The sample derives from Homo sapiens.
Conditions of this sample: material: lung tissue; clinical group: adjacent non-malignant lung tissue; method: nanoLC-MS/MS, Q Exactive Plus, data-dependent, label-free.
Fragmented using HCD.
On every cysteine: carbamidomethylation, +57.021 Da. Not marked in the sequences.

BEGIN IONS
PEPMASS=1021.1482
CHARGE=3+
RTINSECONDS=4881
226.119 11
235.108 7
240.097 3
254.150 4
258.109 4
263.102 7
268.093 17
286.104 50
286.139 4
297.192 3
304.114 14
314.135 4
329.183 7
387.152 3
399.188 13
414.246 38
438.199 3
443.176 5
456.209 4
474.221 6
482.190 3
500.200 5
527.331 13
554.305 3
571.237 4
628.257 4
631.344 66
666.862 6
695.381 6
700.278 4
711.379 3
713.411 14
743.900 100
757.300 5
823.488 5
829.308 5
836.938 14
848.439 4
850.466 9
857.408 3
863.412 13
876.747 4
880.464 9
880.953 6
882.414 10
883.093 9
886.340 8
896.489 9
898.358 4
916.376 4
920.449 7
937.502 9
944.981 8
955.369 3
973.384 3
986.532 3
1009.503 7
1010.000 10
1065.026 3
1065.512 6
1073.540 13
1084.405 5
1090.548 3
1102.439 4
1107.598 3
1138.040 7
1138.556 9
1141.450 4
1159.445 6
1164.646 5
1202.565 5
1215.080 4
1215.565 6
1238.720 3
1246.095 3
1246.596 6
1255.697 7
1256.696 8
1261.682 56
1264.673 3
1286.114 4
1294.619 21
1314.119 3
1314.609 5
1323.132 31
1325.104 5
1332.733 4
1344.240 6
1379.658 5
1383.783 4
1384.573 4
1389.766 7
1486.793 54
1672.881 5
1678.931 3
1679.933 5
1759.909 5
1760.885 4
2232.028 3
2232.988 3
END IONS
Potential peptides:
* N[+0.9840]STLGPSEEQEESWPGAPGGLSHWLPAAR - confident, 99%
PTMs: deamidation on N1
Theoretical neutral mass: 3060.4213 Da
Explained intensity: 72%
Cleavages seen: 22 of 28
Order not fixed by the main ion series: N1-T3, G20-L21, P26-R29
Fragment annotation: int PGA at 226.119, int EQ-H2O at 240.097, int EQ at 258.109, b3-H2O at 286.104, b3 at 304.114, int PSE at 314.135, int EEQ at 387.152, b4-H2O at 399.188, y4 at 414.246, int PSEE at 443.176, b5-H2O at 456.209, b5 at 474.221, y5 at 527.331, y10++ at 554.305, int PSEEQ at 571.237, y12++ at 631.344, y13++ at 666.862, y14++ at 695.381, int PSEEQE at 700.278, y6 at 713.411, y15++ at 743.900, y16++ at 836.938, y7 at 850.466, y17++ at 880.464, b9 at 916.376, y8 at 937.502, y18++ at 944.981, y19++ at 1009.503, y19++ 13C at 1010.000, y20-NH3++ at 1065.026, y20++ at 1073.540, y10 at 1107.598, y21++ at 1138.040, y11 at 1164.646, y22++ at 1202.565, y23++ at 1246.095, y23++ 13C at 1246.596, y12 at 1261.682, y24-NH3++ at 1286.114, y24++ at 1294.619, y25-H2O++ at 1314.119, y25-NH3++ at 1314.609, y25++ at 1323.132, y13 at 1332.733, y26++ at 1379.658, y14 at 1389.766, y15 at 1486.793, y16 at 1672.881, y17 at 1759.909